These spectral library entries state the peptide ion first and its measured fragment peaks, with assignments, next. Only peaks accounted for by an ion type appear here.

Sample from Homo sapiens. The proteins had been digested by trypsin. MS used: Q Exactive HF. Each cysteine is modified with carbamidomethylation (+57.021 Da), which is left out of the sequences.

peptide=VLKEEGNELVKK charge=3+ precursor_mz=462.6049
101.108 2 (K immonium); 102.055 8 (E immonium); 129.102 100 (y1-H2O); 130.087 14 (y1-NH3); 147.113 22 (y1); 185.165 25 (a2); 213.158 4 (b2); 275.207 14 (y2)
374.274 8 (y3); 487.359 7 (y4); 578.816 3 (y10-NH3 2+); 587.327 9 (y10 2+); 643.863 3 (y11 2+); 899.469 4 (y8-NH3); 916.507 3 (y8); 1045.547 7 (y9)
Est. probability: 99%

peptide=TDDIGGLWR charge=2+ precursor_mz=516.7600
159.092 12 (W immonium); 175.119 43 (y1); 189.086 7 (a2); 217.082 29 (b2); 332.107 44 (b3); 531.302 8 (y4); 588.325 100 (y5); 701.407 30 (y6)
816.436 42 (y7)
Est. probability: 99%

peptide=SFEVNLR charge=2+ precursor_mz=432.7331
102.056 3 (E immonium); 112.088 3 (R-NH3 immonium); 120.081 34 (F immonium); 158.093 9 (y1-NH3); 175.119 20 (y1); 207.113 100 (a2); 235.108 11 (b2); 288.204 3 (y2)
343.161 3 (int. EVN); 402.245 11 (y3); 501.313 30 (y4); 612.344 11 (y5-H2O); 613.330 2 (y5-NH3); 630.358 71 (y5)
Est. probability: 99%

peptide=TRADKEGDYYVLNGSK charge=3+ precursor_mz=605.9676
102.056 5 (E immonium); 129.102 48 (y1-H2O); 130.087 16 (y1-NH3); 136.076 100 (Y immonium); 147.112 23 (y1); 216.135 4 (y2-H2O); 234.145 11 (y2); 235.144 12 (int. YV-CO)
241.130 16 (b2-NH3); 258.155 3 (b2); 263.138 6 (int. YV); 291.166 28 (y3); 299.140 11 (int. YY-CO); 327.133 6 (int. YY); 342.177 18 (b6-H2O 2+); 351.182 11 (b6 2+)
379.691 11 (b7 2+); 388.183 12 (y4-NH3); 405.209 35 (y4); 428.198 5 (b8-H2O 2+); 437.206 31 (b8 2+); 444.220 47 (b4); 509.730 4 (b9-H2O 2+); 518.294 40 (y5)
518.738 15 (b9 2+); 572.313 18 (b5); 600.274 5 (b10 2+); 617.360 44 (y6); 701.359 4 (b6); 758.379 4 (b7); 780.428 31 (y7); 855.391 10 (b8-H2O)
873.405 22 (b8); 943.483 11 (y8); 1036.464 11 (b9); 1115.537 5 (y10)
Est. probability: 99%

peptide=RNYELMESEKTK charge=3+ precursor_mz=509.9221
102.055 22 (E immonium); 104.053 31 (M immonium); 129.102 100 (y1-H2O); 130.086 12 (y1-NH3); 136.075 18 (Y immonium); 147.113 23 (y1); 189.087 5 (int. ES-CO); 217.082 4 (int. ES)
233.097 3 (int. ME-CO); 248.160 11 (y2); 261.092 3 (int. ME); 271.152 4 (b2); 376.256 6 (y3); 434.213 22 (b3); 505.298 4 (y4); 535.260 12 (a4)
563.257 90 (b4); 592.330 19 (y5); 648.345 10 (a5); 676.340 42 (b5); 691.326 4 (b11 2+); 703.361 6 (y6-H2O); 721.376 24 (y6); 779.382 7 (a6)
807.382 7 (b6); 852.412 15 (y7)
Est. probability: 99%